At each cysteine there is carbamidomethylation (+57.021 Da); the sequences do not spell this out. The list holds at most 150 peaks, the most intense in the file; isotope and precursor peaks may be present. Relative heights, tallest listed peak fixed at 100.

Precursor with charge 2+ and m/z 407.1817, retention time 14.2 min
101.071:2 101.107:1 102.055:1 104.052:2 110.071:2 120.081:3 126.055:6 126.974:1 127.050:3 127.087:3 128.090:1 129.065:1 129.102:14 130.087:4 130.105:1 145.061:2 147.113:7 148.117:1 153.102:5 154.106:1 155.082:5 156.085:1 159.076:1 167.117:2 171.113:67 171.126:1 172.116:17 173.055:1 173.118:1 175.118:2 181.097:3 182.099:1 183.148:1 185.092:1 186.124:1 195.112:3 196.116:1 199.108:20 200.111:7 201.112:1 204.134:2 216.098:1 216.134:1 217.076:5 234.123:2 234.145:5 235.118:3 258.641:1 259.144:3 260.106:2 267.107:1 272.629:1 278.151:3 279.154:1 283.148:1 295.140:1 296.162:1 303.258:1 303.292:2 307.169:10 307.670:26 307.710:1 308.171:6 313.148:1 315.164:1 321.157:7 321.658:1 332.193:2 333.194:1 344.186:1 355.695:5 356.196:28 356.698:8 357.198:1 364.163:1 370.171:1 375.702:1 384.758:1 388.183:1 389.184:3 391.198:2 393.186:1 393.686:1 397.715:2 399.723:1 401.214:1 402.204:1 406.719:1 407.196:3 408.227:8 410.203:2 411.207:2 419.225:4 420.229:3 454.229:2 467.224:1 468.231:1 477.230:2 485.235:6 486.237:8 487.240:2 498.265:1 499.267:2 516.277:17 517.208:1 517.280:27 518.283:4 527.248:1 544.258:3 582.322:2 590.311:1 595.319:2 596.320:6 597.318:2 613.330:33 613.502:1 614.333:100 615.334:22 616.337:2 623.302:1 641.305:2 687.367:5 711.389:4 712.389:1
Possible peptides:
  GDPHEMK [strong, 90%]
Chemical formula: C33H52N10O12S; Calculated monoisotopic mass: 812.3487 Da; Mass error: +0.2 ppm; Bonds covered: 4 of 6; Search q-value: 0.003; Protein match: NADH dehydrogenase [ubiquinone] 1 alpha subcomplex subunit 10, mitochondrial (NDUFA10, O95299); Organism: Homo sapiens; Residues the ladder does not order: G1-D2, H4-E5
Peak identities:
101.107	Imm-K
102.055	Imm-E
104.052	Imm-M
110.071	Imm-H
129.102	y1-H2O
130.087	y1-NH3
130.105	y1-H2O iso1
145.061	a2
147.113	y1
148.117	y1 iso1
173.055	b2
272.629	y4++
278.151	y2
321.157	y5++
321.658	y5++ iso1
389.184	y3-H2O
544.258	y4
623.302	y5-H2O
641.305	y5
Looks chimeric with: TPPPSQGK/2 at m/z 406.22, with b2 199.108, y2 204.134, b3 296.162, y3 332.193, y4 419.225, y5 516.277, y6 613.330

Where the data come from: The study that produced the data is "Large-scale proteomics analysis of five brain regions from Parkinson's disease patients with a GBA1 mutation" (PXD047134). The sample was obtained from Homo sapiens. Experimental condition: material: brain tissue; clinical group: idiopathic Parkinson's disease. Proteins were digested with trypsin. Instrument: Q Exactive HF; fragmentation: HCD.